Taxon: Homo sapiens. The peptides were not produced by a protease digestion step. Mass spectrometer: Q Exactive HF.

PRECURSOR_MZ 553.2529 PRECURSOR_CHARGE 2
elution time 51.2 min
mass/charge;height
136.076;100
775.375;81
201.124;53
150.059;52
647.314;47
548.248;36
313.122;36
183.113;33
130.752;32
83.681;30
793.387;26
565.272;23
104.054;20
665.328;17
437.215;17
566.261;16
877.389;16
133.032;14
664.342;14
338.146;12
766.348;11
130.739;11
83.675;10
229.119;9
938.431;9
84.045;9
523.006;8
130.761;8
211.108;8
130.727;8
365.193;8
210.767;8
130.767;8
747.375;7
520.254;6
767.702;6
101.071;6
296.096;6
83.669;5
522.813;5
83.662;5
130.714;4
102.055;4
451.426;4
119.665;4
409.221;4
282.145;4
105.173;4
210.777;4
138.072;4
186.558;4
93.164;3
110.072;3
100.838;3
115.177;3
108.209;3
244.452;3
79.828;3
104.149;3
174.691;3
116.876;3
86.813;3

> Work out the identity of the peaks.
y1 +M 150.059
y2 +Y 313.122
y7 877.389
b2 +EV 229.119
b5 +AEH 566.261
b6 +V 665.328
b7 +Q 793.387
b2-H2O 211.108
b3-H2O 282.145
b5-H2O 548.248
b6-H2O 647.314
b7-H2O 775.375
b8-H2O 938.431
a1 102.055
a2 201.124
int AEH 338.146
int HVQ 365.193
int VAEH 437.215
immonium E-H2O 84.045
immonium Q 101.071
immonium M 104.054
immonium H 110.072
immonium Y 136.076

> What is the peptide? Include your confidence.
EVAEHVQYM
ID confidence: very strong, 98%
Other possibilities: none in contention

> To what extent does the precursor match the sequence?
With a calculated m/z of 553.2528, the error comes to +0.2 ppm.

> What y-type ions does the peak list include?
y1, y2 and y7.

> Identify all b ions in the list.
b2, b5, b6 and b7.

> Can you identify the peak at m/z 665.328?
Peak m/z 665.328 -> b6: the first 6 residues (EVAEHV), charge 1+.